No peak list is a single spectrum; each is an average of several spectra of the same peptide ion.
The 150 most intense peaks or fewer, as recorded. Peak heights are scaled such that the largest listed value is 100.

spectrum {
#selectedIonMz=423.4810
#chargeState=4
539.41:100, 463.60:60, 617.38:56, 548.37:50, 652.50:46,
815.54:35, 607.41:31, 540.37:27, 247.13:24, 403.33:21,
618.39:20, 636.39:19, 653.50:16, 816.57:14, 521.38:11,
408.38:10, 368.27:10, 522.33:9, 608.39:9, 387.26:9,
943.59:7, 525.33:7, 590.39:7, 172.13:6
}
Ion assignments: b3-NH3 (368.27); y7(2+) (408.38); y5-H2O (521.38); y5 (539.41); y5 isotope (540.37); b4 (548.37); a5 (607.41); b5-H2O (617.38); b10-H2O(2+) (636.39); y6 (652.50); y6 isotope (653.50); y7 (815.54); y7 isotope (816.57); y8 (943.59)
First choice: RVEYSLQYIHGIGR
ID confidence: 90%
Modifications: none | Formula: C76H119N23O21 | Order not fixed by the main ion series: R1-Y4, S5-L6, H10-R14

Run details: Sample species: Zea mays. Fragmented using HCD. Fragment tolerance: 0.5 m/z.